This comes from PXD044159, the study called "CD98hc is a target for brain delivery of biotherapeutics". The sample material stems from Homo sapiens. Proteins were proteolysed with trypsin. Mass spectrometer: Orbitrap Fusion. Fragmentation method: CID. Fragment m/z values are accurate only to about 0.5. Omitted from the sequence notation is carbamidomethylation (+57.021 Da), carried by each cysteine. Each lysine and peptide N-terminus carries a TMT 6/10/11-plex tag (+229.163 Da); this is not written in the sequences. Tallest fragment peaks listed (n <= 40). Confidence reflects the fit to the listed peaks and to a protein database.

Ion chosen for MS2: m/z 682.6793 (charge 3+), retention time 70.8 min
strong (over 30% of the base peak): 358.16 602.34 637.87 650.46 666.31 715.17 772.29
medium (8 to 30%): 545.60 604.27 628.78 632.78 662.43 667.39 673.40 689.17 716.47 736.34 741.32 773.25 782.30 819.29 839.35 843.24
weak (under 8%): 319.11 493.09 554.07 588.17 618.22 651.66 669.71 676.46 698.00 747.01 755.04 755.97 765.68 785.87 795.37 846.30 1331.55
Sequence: GPP[Oxidation]GPMGPPGLAGPP[Oxidation]GESGR
Certainty: 0.35
Peak annotations: 319.11 is y3, 358.16 is y7^2+, 545.60 is b10^2+, 554.07 is b4, 602.34 is b11^2+, 604.27 is y13^2+, 618.22 is y6, 628.78 is b12-18^2+, 632.78 is y14^2+, 637.87 is b12^2+, 666.31 is b13^2+, 689.17 is y15-18^2+, 715.17 is y7, 747.01 is y16^2+, 772.29 is y8, 773.25 is y8 M+1, 782.30 is b6, 839.35 is b7, 843.24 is y9, 1331.55 is b13